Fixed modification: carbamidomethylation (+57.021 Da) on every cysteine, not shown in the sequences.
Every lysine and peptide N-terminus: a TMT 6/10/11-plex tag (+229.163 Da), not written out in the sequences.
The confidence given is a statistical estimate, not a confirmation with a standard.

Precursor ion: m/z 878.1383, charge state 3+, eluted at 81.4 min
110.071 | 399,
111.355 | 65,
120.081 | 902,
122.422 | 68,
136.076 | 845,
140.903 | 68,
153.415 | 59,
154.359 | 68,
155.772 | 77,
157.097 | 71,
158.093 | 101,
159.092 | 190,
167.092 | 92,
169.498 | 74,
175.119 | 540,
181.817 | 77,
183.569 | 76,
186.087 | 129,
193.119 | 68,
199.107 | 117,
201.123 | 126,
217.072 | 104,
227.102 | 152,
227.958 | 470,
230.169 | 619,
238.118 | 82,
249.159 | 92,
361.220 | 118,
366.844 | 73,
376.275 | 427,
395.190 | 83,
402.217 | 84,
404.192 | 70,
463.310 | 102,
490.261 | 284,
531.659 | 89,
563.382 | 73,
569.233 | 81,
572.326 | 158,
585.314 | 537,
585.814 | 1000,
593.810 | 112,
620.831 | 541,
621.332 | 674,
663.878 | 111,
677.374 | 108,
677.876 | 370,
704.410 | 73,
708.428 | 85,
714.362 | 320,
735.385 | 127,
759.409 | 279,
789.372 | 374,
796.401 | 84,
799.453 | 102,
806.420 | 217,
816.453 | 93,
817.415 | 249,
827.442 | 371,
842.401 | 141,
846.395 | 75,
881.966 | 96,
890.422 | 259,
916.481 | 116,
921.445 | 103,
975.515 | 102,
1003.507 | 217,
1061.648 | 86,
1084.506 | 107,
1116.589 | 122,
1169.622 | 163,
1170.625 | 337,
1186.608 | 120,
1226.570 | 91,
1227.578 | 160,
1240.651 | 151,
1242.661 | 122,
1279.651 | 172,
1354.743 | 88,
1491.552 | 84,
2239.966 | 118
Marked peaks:
* 136.076 = imm. Y
* 158.093 = y1-NH3
* 175.119 = y1
* 230.169 = tag ion
* 361.220 = y3
* 395.190 = y7 2+
* 490.261 = y4
* 585.314 = b8 2+
* 620.831 = b9 2+
* 621.332 = b9 2+ 13C
* 677.374 = b10 2+
* 708.428 = b4-NH3
* 789.372 = y7
* 890.422 = y8
* 1003.507 = y9
* 1116.589 = y10
* 1169.622 = b8
* 1240.651 = b9
* 1279.651 = y11
Leading candidate: REPLPTMDAIYLITPSDESVR
Confidence: 0.90
Also possible: -
Molecular formula: C113[13C]4H191N28[15N]O37S; Calculated monoisotopic mass: 2631.3781 Da; Precursor error: +5.7 ppm; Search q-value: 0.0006; Residues the ladder does not order: R1-D8, P15-D17, S19-V20

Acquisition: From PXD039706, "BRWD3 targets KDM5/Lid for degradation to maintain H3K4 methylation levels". Taxon: Drosophila melanogaster. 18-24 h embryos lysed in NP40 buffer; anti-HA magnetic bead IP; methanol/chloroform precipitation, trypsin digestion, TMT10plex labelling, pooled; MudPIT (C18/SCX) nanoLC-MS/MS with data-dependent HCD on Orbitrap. Conditions of this sample: material: embryos; time: 18-24 h after egg laying; extract: anti-HA immunoprecipitation; mixed conditions: BRWD3-HA IP and Oregon-R control IP, 3 replicates each. The proteins underwent trypsin digestion. Instrument: Orbitrap Fusion (fragmentation by HCD).